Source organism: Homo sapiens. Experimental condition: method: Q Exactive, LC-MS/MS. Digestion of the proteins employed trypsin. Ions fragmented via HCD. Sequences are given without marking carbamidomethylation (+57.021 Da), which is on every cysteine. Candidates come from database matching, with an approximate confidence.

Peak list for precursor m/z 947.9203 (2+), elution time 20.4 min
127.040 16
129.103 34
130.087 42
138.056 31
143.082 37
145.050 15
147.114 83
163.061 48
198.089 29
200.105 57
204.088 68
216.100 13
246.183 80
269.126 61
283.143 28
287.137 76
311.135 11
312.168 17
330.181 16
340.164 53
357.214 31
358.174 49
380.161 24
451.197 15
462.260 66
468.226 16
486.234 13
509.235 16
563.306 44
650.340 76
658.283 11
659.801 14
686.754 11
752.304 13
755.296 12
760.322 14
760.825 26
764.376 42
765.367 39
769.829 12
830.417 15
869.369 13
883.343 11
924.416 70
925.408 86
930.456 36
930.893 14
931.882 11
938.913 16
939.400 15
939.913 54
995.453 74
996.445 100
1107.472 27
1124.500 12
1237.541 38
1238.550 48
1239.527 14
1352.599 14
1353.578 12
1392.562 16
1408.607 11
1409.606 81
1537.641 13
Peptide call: AAGSAQGNNQACN[Deamidated]STSEVK
Chance of being right: 0.45
Other possibilities: AAGSAQGN[Deamidated]NQACNSTSEVK (prob. 0.30); AAGSAQGNNQ[Deamidated]ACNSTSEVK (prob. 0.15); AAGSAQGNN[Deamidated]QACNSTSEVK (prob. 0.05)
Taxon: Homo sapiens; Neutral mass: 1893.826 Da
Ions assigned, taking the likeliest candidate: 129.10 -> y1-H2O, 130.09 -> y1-NH3, 143.08 -> b2, 147.11 -> y1, 198.09 -> int. AGS-H2O, 200.11 -> b3, 216.10 -> int. AGS, 246.18 -> y2, 269.13 -> b4-H2O, 287.14 -> b4, 330.18 -> a5, 340.16 -> b5-H2O, 357.21 -> y3-H2O, 358.17 -> b5, 462.26 -> y4, 468.23 -> b6-H2O, 486.23 -> b6, 563.31 -> y5, 650.34 -> y6, 760.83 -> y14-NH3^2, 765.37 -> y7, 925.41 -> y8, 938.91 -> prec-H2O^2, 939.40 -> prec-NH3^2, 996.45 -> y9, 1107.47 -> y10-NH3, 1124.50 -> y10, 1238.55 -> y11, 1409.61 -> y13